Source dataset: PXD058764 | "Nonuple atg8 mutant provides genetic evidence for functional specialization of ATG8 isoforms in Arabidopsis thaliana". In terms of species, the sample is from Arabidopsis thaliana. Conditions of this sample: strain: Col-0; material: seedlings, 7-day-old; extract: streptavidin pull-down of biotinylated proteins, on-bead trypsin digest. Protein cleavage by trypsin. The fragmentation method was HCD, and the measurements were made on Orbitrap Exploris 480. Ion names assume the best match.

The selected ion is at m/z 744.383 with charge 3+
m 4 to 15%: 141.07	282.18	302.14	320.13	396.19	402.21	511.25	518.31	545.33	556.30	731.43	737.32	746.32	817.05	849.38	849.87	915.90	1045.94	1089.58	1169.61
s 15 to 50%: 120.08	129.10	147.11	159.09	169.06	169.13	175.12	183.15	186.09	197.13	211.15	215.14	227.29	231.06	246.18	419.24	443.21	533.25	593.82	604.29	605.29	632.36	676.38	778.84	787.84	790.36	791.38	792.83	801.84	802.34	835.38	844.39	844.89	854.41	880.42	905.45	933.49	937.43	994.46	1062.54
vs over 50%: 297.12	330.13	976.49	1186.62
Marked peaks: {"y1": 175.12, "y3": 419.24, "y4": 518.31, "y6": 676.38, "y8": 905.45, "y9": 976.49, "y10": 1089.58, "y11": 1186.62, "y11++": 593.82, "b2": 231.06, "b3": 330.13, "b4": 443.21, "b5": 556.30, "y3-NH3": 402.21, "a3": 302.14, "int(PIA)": 282.18, "int(FDG)": 320.13, "int(PIAND)": 511.25, "immonium F": 120.08}
Proposed sequence: DDVLLAFDGVPIANDGTVPFR - firm
Mods: none
Elemental formula: C101H155N25O32
Calculated monoisotopic mass: 2230.1270 Da
Matched intensity: 39%
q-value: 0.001